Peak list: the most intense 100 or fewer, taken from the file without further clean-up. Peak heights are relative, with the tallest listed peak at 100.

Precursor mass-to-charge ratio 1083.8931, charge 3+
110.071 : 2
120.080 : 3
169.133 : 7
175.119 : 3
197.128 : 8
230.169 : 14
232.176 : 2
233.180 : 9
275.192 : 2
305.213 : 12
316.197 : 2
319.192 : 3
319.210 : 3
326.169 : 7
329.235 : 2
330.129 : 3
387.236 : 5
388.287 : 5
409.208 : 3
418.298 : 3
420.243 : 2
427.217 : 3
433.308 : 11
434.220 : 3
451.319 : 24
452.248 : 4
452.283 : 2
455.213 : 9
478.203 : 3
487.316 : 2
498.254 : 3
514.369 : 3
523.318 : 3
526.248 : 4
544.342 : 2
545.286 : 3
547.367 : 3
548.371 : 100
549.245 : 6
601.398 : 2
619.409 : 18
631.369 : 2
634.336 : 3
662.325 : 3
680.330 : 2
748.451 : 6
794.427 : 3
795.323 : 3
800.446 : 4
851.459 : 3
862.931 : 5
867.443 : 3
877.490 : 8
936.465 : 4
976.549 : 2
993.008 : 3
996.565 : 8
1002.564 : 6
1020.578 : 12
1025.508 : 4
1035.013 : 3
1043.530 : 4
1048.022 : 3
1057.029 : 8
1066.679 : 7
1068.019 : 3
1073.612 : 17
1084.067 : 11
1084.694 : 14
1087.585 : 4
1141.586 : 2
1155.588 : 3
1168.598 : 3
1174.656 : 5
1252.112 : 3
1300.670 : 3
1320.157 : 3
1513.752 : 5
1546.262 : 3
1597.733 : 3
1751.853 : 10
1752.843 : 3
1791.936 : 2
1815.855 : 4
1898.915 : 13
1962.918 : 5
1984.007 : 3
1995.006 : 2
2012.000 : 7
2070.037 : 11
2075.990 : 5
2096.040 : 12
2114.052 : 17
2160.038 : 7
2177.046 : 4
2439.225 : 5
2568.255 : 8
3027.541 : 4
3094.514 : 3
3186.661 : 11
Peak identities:
451.319 → y1
548.371 → y2
619.409 → y3
748.451 → y4
877.490 → y5
976.549 → y6
1073.612 → y7
1174.656 → y8
993.008 → y14²⁺
452.248 → b1
1168.598 → b8
1815.855 → b13
1962.918 → b14
2075.990 → b15
2177.046 → b16
433.308 → y1-H2O
601.398 → y3-H2O
487.316 → b2-CH4SO
544.342 → b3-CH4SO
631.369 → b4-CH4SO
851.459 → b6-CH4SO
1751.853 → b13-CH4SO
1898.915 → b14-CH4SO
2012.000 → b15-CH4SO
2160.038 → b16-NH3
523.318 → a2
326.169 → int. PVE
330.129 → int. EEA
427.217 → int. TPVE
455.213 → int. PVEE
526.248 → int. PVEEA
795.323 → int. PEEYEF
120.080 → imm. F
305.213 → cleaved tag
1752.843 → b13-CH4SO iso1
Candidates, best first: {"(tmtpro)-M(ox)VGSYGPRPEEYEFLTPVEEAPK(tmtpro)": "99%"}
Mods: a TMTpro tag on the N-terminus, oxidation on M1 and a TMTpro tag on K23
Intensity explained: 50%
Backbone bonds with an ion: 13 of 22
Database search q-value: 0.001
Protein: Rho GDP-dissociation inhibitor 2 (Arhgdib, Q61599)
Position in protein: 141-163
Precursor neutral mass: 3248.657 Da
Termini: one end was not made by the enzyme

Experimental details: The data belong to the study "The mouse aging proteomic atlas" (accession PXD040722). The sample was obtained from Mus musculus. Experimental condition: strain: C57BL/6J; genotype: wild type; mixed in run: ages 6, 15, 24 and 30 months. Proteolytic enzyme: trypsin. Recorded on Orbitrap Fusion Lumos.